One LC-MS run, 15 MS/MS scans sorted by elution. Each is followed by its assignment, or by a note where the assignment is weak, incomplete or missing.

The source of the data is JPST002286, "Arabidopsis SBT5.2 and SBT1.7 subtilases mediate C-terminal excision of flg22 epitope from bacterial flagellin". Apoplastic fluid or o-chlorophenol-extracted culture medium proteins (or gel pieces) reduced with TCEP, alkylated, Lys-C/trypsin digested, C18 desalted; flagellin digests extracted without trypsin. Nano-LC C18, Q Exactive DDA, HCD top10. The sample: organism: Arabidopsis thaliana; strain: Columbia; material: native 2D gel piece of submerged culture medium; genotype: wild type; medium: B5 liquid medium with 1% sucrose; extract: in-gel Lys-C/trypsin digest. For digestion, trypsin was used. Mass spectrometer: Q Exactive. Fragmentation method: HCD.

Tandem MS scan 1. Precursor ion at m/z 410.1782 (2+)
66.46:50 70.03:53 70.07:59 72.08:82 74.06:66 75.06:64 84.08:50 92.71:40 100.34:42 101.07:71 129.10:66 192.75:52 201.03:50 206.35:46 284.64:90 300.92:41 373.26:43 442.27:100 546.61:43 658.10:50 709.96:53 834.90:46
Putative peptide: GC(cam)C(cam)PPTK
ID confidence: tentative, 60%
Lower-ranked matches: something else [tentative, 40%]
Fragment matches: {"y4": 442.27, "y1-H2O": 129.10, "immonium P": 70.07, "immonium T": 74.06, "immonium K-NH3": 84.08}

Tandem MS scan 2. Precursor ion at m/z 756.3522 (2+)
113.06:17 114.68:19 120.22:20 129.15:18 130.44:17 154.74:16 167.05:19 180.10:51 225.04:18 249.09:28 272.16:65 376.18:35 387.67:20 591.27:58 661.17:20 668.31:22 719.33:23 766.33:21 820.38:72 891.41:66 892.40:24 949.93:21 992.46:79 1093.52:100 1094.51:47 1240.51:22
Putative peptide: SAIM(ox)TTATQTNNDK
ID confidence: firm, 99%
Order not shown by the fragments: S1-I3, T10-N11, N12-K14
Fragment matches: {"y3": 376.18, "y5": 591.27, "y6": 719.33, "y7": 820.38, "y8": 891.41, "y9": 992.46, "y10": 1093.52, "b3": 272.16, "y12-H2O²⁺": 668.31, "int M(ox)T": 249.09}

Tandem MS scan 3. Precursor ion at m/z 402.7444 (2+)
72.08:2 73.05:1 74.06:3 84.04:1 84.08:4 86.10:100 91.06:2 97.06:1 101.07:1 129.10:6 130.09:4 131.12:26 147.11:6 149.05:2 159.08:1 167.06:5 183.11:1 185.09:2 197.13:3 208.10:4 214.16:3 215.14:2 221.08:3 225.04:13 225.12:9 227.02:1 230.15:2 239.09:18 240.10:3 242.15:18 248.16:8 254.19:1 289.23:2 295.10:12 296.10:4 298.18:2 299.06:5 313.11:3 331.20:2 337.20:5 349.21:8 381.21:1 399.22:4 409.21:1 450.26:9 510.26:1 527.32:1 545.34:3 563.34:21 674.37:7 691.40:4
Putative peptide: LQLTTTK
ID confidence: firm, 99%
Order not shown by the fragments: none
Fragment matches: {"y1": 147.11, "y2": 248.16, "y3": 349.21, "y4": 450.26, "y5": 563.34, "y6": 691.40, "b2": 242.15, "y1-H2O": 129.10, "y1-NH3": 130.09, "y2-H2O": 230.15, "y3-H2O": 331.20, "y6-NH3": 674.37, "y6-H2O²⁺": 337.20, "b2-NH3": 225.12, "a2": 214.16, "int LT-H2O": 197.13, "int LT": 215.14, "immonium T": 74.06, "immonium Q-NH3": 84.04, "immonium K-NH3": 84.08, "immonium L/I": 86.10, "immonium Q": 101.07}

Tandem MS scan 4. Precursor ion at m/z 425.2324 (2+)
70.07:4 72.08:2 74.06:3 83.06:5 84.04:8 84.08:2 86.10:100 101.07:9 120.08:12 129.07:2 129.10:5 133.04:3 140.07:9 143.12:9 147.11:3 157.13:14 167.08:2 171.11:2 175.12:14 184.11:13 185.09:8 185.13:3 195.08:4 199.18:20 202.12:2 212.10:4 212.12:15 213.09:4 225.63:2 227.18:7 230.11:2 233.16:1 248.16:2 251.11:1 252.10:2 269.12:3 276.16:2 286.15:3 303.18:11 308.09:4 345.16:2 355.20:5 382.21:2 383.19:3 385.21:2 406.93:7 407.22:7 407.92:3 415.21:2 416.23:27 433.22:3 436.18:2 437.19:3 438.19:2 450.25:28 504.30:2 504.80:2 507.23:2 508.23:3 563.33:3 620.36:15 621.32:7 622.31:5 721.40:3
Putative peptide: QTGLFQR
ID confidence: firm, 99%
Order not shown by the fragments: none
Fragment matches: {"y1": 175.12, "y2": 303.18, "y3": 450.25, "y4": 563.33, "y5": 620.36, "y6": 721.40, "b2": 230.11, "y2-NH3": 286.15, "y3-NH3": 433.22, "b2-H2O": 212.10, "b2-NH3": 213.09, "b3-H2O": 269.12, "b4-H2O": 382.21, "b4-NH3": 383.19, "a1": 101.07, "a2": 202.12, "prec-H2O²⁺": 416.23, "int GL-CO": 143.12, "int GL": 171.11, "immonium T": 74.06, "immonium Q-NH3": 84.04, "immonium L/I": 86.10, "immonium F": 120.08}

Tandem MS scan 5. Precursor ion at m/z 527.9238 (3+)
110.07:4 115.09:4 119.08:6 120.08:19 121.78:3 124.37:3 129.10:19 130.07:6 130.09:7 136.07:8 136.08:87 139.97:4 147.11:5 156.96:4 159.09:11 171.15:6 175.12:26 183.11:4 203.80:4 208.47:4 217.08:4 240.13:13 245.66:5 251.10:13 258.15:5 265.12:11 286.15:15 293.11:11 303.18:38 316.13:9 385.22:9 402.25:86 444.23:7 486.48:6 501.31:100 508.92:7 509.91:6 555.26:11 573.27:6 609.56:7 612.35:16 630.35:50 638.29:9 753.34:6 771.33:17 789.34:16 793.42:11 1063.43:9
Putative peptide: EKWETDYEVVQR
ID confidence: firm, 99%
Order not shown by the fragments: E1-K2, T5-D6
Fragment matches: {"y1": 175.12, "y2": 303.18, "y3": 402.25, "y4": 501.31, "y5": 630.35, "y6": 793.42, "b2": 258.15, "b3": 444.23, "b4": 573.27, "b6": 789.34, "y2-NH3": 286.15, "y3-NH3": 385.22, "y5-H2O": 612.35, "b2-H2O": 240.13, "b4-H2O": 555.26, "b6-H2O": 771.33, "b8-H2O": 1063.43, "int TD": 217.08, "int YE-CO": 265.12, "int YE": 293.11, "int WE": 316.13, "immonium Y": 136.08, "immonium W": 159.09}

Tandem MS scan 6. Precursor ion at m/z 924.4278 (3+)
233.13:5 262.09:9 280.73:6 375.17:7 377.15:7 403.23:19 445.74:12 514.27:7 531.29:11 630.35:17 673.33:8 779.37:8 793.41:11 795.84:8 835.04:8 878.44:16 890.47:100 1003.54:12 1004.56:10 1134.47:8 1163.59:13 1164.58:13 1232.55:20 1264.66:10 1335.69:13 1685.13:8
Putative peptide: DKEEC(cam)TEQLVGM(ox)ATC(cam)LPYVQGQAK
ID confidence: good, 90%
Order not shown by the fragments: D1-V10, G11-M12, G21-K24
Fragment matches: {"y4": 403.23, "y5": 531.29, "y6": 630.35, "y7": 793.41, "y8": 890.47, "y8²⁺": 445.74, "y9": 1003.54, "y10": 1163.59, "y11": 1264.66, "y12": 1335.69, "b10": 1232.55, "y5-NH3": 514.27, "b14-H2O²⁺": 795.84, "int C(cam)T": 262.09, "int TC(cam)L": 375.17, "int PYVQGQ": 673.33, "y10 M+1": 1164.58}

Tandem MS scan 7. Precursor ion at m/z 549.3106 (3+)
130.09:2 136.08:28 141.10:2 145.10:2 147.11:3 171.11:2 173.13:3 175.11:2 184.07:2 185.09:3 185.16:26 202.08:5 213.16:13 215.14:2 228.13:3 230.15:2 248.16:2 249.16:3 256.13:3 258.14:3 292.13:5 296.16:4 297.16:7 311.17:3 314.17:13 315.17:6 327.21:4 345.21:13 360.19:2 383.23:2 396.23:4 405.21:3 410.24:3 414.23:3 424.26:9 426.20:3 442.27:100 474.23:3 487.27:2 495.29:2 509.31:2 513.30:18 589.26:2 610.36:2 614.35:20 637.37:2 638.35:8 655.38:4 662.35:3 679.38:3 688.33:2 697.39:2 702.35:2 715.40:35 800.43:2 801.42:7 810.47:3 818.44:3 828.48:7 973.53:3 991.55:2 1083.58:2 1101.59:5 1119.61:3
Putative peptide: VLNSIGAYLTTAPPTK
ID confidence: firm, 99%
Order not shown by the fragments: V1-L2, G6-A7
Fragment matches: {"y1": 147.11, "y2": 248.16, "y3": 345.21, "y4": 442.27, "y5": 513.30, "y6": 614.35, "y7": 715.40, "y8": 828.48, "y9": 991.55, "y11": 1119.61, "b2": 213.16, "b3": 327.21, "b4": 414.23, "b7": 655.38, "b8": 818.44, "y1-NH3": 130.09, "y2-H2O": 230.15, "y4-H2O": 424.26, "y5-H2O": 495.29, "y7-H2O": 697.39, "y8-H2O": 810.47, "y9-H2O": 973.53, "y9-H2O²⁺": 487.27, "y11-H2O": 1101.59, "b4-H2O": 396.23, "b5-H2O": 509.31, "b7-H2O": 637.37, "b7-NH3": 638.35, "b8-H2O": 800.43, "b8-NH3": 801.42, "a2": 185.16, "int IG": 171.11, "int NS-H2O": 184.07, "int NS": 202.08, "int LT": 215.14, "int LN": 228.13, "int SIG": 258.14, "int GAY": 292.13, "int PPT": 296.16, "int LNS-H2O": 297.16, "int LNS": 315.17, "int IGAY": 405.21, "immonium Y": 136.08}

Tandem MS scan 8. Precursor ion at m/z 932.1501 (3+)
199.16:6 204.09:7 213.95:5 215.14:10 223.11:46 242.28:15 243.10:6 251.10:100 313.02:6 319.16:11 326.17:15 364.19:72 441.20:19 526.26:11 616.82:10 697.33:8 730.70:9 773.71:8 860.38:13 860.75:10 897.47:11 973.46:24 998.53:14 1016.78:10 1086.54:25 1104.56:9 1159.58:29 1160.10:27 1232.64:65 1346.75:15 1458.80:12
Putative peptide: SYILPLDDQQYLLPHTSLVQDAHK
ID confidence: good, 90%
Order not shown by the fragments: S1-Y2, P5-Y11, P14-H15, S17-K24
Fragment matches: {"y8": 897.47, "y9": 998.53, "y11": 1232.64, "y11²⁺": 616.82, "y13": 1458.80, "y20²⁺": 1159.58, "b2": 251.10, "b3": 364.19, "a2": 223.11, "int PLD": 326.17, "int PLDD": 441.20}

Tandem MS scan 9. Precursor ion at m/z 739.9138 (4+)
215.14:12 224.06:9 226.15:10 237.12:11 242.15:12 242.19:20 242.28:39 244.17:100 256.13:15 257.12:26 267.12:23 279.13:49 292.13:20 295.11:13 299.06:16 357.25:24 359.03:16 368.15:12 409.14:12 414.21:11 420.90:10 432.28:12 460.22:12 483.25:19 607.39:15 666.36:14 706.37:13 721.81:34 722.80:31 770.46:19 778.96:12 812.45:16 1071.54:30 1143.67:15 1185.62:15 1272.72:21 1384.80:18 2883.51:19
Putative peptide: LKPGTLNSLTYQQQIQLM(ox)LYHIIPK
ID confidence: good, 90%
Order not shown by the fragments: L1-K2, P3-Q14, I15-Q16, L17-L19, H21-I22, P24-K25
Fragment matches: {"y2": 244.17, "y3": 357.25, "y5": 607.39, "y6": 770.46, "y9": 1143.67, "y11": 1384.80, "b2": 242.19, "y2-H2O": 226.15, "y13-NH3²⁺": 812.45, "int PGT": 256.13, "int LYH": 414.21, "int PGTLN": 483.25}

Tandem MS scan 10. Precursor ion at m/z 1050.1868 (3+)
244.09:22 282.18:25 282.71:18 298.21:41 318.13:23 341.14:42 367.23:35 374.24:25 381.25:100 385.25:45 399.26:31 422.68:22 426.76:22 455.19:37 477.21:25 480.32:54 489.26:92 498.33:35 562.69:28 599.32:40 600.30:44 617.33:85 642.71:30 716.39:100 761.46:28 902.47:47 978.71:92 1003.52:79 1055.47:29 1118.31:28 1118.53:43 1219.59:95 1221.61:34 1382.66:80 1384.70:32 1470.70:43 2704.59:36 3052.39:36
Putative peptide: VVVSLPNENLASAAADQSYTDTWVQDNIK
ID confidence: good, 90%
Order not shown by the fragments: P6-S18, N27-K29
Fragment matches: {"y3": 374.24, "y4": 489.26, "y5": 617.33, "y6": 716.39, "y7": 902.47, "y8": 1003.52, "y9": 1118.53, "y10": 1219.59, "y11": 1382.66, "b3": 298.21, "b4": 385.25, "b5": 498.33, "y5-H2O": 599.32, "y5-NH3": 600.30, "b4-H2O": 367.23, "b5-H2O": 480.32, "int NE": 244.09, "int TDT": 318.13, "int PNE": 341.14, "int VVSL": 399.26, "int PNEN": 455.19}

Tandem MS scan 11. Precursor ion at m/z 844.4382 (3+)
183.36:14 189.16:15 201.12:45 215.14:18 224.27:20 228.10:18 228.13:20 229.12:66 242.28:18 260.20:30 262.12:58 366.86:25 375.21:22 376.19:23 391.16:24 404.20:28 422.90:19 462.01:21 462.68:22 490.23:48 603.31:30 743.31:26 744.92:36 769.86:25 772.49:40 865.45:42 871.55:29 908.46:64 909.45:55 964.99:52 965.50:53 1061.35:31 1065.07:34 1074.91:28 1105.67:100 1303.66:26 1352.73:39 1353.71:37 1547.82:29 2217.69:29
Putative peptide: VEFNIISGTSMSC(cam)PHVSGLAALLK
ID confidence: good, 90%
Order not shown by the fragments: V1-E2, S7-M11, S12-C13, P14-H15, S17-L22, L23-K24
Fragment matches: {"y2": 260.20, "y8": 772.49, "y9": 871.55, "y11": 1105.67, "y13": 1352.73, "y18²⁺": 908.46, "y19²⁺": 964.99, "b2": 229.12, "b3": 376.19, "b4": 490.23, "b5": 603.31, "a2": 201.12, "int NI": 228.13, "int FN": 262.12, "int EFN": 391.16}

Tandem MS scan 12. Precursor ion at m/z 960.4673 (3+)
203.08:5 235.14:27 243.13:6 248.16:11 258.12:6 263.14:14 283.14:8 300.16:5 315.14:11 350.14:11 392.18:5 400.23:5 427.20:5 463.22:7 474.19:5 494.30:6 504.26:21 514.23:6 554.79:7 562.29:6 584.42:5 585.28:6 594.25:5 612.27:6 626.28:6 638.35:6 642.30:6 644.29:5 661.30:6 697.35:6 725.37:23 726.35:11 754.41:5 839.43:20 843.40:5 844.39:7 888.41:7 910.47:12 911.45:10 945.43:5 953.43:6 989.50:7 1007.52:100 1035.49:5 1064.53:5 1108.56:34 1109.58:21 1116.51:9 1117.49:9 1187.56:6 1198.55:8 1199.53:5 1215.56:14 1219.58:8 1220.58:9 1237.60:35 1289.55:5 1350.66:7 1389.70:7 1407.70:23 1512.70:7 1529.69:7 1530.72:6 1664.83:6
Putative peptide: YVYADLYGNGVWAGIETPANSGSFVTK
ID confidence: firm, 99%
Order not shown by the fragments: Y1-V2, Y3-D5, L6-Y7, N9-G10, W12-A13, N20-S21, G22-S23, F24-V25, T26-K27
Fragment matches: {"y2": 248.16, "y4": 494.30, "y6": 638.35, "y8": 839.43, "y9": 910.47, "y10": 1007.52, "y10²⁺": 504.26, "y11": 1108.56, "y11²⁺": 554.79, "y12": 1237.60, "y14": 1407.70, "y16": 1664.83, "b2": 263.14, "b5": 612.27, "b7": 888.41, "b8": 945.43, "b10": 1116.51, "b11": 1215.56, "b14": 1529.69, "y10-H2O": 989.50, "y12-H2O": 1219.58, "y12-NH3": 1220.58, "y14-H2O": 1389.70, "b5-H2O": 594.25, "b11-NH3": 1198.55, "b14-NH3": 1512.70, "a2": 235.14, "int IE": 243.13, "int WA": 258.12, "int PAN": 283.14, "int WAG": 315.14, "int YAD": 350.14, "int DLY": 392.18, "int YADL": 463.22, "int PANSGS": 514.23}

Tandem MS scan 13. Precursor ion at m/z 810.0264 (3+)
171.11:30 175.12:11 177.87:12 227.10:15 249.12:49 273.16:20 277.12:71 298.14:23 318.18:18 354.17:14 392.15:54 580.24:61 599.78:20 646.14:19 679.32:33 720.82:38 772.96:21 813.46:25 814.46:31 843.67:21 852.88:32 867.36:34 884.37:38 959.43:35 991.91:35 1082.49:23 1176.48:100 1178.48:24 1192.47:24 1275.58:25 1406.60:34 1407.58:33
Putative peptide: GIFEDVTM(ox)IMVGDHGMVGTC(cam)DK
ID confidence: fair, 65%
Lower-ranked matches: GIFEDVTMIM(ox)VGDHGMVGTC(cam)DK [speculative, 20%]
Fragment matches (top candidate): {"y5": 580.24, "y6": 679.32, "y8": 867.36, "y11": 1176.48, "y13": 1406.60, "y16²⁺": 884.37, "b2": 171.11, "b3": 318.18, "int FED": 392.15}

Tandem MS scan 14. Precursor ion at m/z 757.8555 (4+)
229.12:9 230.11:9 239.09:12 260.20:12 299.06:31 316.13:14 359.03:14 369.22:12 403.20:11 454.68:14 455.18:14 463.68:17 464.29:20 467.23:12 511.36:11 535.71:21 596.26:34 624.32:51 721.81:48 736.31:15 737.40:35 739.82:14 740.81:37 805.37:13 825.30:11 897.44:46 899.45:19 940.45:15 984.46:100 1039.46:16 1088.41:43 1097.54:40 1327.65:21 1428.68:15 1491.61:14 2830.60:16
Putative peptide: GPPSQEC(cam)C(cam)TAVETALTTQLSC(cam)LC(cam)GFIK
ID confidence: good, 90%
Order not shown by the fragments: G1-Q5, C7-A10, V11-Q18, G24-F25, I26-K27
Fragment matches: {"y2": 260.20, "y4": 464.29, "y5": 624.32, "y6": 737.40, "y7": 897.44, "y8": 984.46, "y9": 1097.54, "b5": 467.23, "b6": 596.26, "b10": 1088.41, "int VE": 229.12, "int TQ": 230.11}

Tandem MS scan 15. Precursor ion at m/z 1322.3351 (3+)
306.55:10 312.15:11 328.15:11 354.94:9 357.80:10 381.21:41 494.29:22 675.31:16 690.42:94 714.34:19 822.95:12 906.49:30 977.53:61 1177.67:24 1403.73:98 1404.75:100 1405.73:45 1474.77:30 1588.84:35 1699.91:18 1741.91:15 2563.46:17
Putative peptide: GPIQLSWNFNYGPAGTAIGFDGLNAPETVATDPVISFK
ID confidence: tentative, 60%
Lower-ranked matches: something else [tentative, 40%]
Fragment matches: {"y3": 381.21, "y4": 494.29, "y6": 690.42, "y8": 906.49, "y9": 977.53, "y11": 1177.67, "y13": 1403.73, "y14": 1474.77, "y15": 1588.84, "y17-NH3": 1741.91, "int DPV": 312.15, "int PET": 328.15, "y13 M+1": 1404.75}